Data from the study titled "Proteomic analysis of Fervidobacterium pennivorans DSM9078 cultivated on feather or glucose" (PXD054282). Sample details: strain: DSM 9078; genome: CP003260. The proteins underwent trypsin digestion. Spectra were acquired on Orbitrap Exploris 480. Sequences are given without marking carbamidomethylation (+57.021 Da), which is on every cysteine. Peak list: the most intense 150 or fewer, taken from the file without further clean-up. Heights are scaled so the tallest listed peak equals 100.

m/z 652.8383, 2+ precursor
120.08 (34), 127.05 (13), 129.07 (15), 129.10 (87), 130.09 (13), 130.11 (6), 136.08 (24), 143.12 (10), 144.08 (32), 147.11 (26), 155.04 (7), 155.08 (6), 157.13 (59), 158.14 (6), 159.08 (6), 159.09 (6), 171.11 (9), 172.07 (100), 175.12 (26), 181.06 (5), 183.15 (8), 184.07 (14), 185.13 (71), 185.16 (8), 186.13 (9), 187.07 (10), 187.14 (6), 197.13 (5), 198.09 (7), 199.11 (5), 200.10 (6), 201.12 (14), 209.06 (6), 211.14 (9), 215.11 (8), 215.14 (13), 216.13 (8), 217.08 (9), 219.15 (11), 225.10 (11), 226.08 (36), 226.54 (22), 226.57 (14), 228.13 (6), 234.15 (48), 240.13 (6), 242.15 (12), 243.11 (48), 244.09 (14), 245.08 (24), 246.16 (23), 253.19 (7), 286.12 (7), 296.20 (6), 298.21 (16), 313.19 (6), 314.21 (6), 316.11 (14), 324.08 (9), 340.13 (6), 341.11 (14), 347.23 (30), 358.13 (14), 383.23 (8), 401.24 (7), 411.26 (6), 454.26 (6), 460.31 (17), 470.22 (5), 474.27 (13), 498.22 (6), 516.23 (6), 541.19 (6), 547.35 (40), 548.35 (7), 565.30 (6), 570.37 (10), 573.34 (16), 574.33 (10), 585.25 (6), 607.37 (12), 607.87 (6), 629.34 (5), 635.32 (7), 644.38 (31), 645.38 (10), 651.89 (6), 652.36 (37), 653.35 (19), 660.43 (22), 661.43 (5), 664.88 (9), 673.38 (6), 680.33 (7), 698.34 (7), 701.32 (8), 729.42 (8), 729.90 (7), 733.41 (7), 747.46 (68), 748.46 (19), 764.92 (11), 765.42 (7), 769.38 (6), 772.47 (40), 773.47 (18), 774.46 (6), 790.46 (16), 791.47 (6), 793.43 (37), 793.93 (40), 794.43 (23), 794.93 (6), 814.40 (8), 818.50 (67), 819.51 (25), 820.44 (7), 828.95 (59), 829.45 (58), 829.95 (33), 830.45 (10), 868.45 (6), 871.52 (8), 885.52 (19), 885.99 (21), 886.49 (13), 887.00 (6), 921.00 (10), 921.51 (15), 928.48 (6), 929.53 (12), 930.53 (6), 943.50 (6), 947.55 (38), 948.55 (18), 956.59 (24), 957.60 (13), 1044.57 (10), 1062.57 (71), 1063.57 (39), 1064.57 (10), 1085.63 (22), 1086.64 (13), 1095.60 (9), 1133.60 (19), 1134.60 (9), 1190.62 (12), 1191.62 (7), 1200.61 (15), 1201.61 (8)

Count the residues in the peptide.
Residue count: 13.

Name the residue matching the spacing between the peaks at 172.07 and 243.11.
Peak-to-peak difference 71.04; matches alanine (A), residue mass 71.04.

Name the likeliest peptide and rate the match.
1. NGADEASLSLLSK: 0.85
2. NGADEASLSLISK: 0.10
These differ only by I and L, which have the same mass.

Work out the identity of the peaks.
y1 147.11, y2 234.15, y3 347.23, y4 460.31, y5 547.35, y6 660.43, y7 747.46, y8 818.50, y9 947.55, y10 1062.57, y11 1133.60, y12 1190.62, b2 172.07, b3 243.11, b4 358.13, y1-H2O 129.10, y1-NH3 130.09, y2-H2O 216.13, y8-NH3^2 401.24, y9-H2O 929.53, b2-NH3 155.04, b3-H2O 225.10, b3-NH3 226.08, b4-H2O 340.13, b4-NH3 341.11, b6-NH3 541.19, a2 144.08, a3 215.11, GA internal 129.07, AS internal 159.08, AD internal 187.07, SL internal 201.12, DE-CO internal 217.08, DE internal 245.08, LSL-H2O internal 296.20, LSL internal 314.21, ADE internal 316.11, y1-H2O+i 130.11, y5+i 548.35, y6+i 661.43, y7+i 748.46, y8+i 819.51, y9-H2O+i 930.53, y9+i 948.55, y10+i 1063.57, y10+2i 1064.57, y11+i 1134.60, y12+i 1191.62

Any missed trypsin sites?
Count: 0.

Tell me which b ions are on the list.
b2, b3 and b4.